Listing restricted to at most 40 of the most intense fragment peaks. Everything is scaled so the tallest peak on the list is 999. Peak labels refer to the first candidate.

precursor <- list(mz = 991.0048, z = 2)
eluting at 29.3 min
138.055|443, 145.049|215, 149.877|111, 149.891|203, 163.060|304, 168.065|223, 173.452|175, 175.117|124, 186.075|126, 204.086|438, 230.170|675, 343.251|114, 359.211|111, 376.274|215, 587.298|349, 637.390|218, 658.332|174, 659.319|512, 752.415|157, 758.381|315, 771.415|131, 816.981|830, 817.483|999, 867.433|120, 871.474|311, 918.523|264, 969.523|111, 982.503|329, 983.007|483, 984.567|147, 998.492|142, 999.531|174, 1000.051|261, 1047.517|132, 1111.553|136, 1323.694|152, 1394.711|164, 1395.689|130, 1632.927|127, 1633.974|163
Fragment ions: 175.117: y1 +R; 1047.517: y10; 1394.711: y13 +ALY; 587.298: b3 +[TMT6plex]-NQD; 658.332: b4 +A; 771.415: b5 +L; 982.503: precursor-NH3²⁺; 230.170: intact tag; 983.007: precursor-NH3²⁺+i
Sequences that fit:
1. [TMT6plex]-NQDALYGLSGVSWEGR - 90%
Monoisotopic mass: 1979.9904 Da; Bond coverage: 5 of 15; Residues the ladder does not order: N1-D3, G7-G15

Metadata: The material is from Arabidopsis thaliana. Quantitative proteomics of Arabidopsis thaliana seedlings comparing the gr1 mutant with wild type. Samples were TMT 6-plex labelled, pooled and fractionated by high pH reverse-phase HPLC, so each run is one fraction of the mixed sample. Conditions of this sample: material: seedling. The digesting enzyme was trypsin. The spectra come from Q Exactive, and fragmentation was by HCD.